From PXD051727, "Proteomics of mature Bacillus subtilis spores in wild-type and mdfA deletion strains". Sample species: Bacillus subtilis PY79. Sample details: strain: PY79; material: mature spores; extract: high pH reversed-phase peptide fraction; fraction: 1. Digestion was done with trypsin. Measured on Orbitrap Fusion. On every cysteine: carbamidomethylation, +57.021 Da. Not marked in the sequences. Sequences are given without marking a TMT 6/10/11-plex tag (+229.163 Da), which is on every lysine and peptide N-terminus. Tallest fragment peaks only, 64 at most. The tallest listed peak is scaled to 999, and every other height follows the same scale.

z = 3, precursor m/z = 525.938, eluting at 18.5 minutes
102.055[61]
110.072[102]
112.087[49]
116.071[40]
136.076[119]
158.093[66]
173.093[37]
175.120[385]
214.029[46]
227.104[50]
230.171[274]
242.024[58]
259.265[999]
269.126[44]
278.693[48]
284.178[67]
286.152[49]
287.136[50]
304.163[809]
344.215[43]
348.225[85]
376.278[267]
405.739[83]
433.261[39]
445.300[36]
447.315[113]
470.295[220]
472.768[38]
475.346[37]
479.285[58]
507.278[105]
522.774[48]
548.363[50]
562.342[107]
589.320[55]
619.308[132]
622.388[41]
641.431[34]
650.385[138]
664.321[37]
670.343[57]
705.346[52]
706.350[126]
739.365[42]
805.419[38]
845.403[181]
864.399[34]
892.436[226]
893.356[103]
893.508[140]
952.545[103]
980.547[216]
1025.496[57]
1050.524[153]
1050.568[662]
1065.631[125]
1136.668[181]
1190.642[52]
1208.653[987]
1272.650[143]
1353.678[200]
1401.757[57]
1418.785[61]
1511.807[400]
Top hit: TRPM[Oxidation]PESIDER (secure)
Modifications: oxidation on M4; Formula: C62[13C]4H111N18[15N]O23S; Monoisotopic mass: 1574.7925 Da; Explained intensity: 41%; Organism: Bacillus subtilis; Order taken from the database: T1-M4, P5-E6, I8-D9
Ions assigned: 102.055 imm. E | 112.087 imm. R-NH3 | 158.093 y1-NH3 | 175.120 y1 | 230.171 whole tag | 284.178 b3-NH3^2+ | 286.152 y2-H2O | 287.136 y2-NH3 | 304.163 y2 | 470.295 b2-NH3 | 522.774 b7^2+ | 619.308 y5 | 845.403 y7 | 893.508 b6-CH4SO | 980.547 b7-CH4SO | 1025.496 y9-CH4SO | 1208.653 b9-CH4SO | 1272.650 b9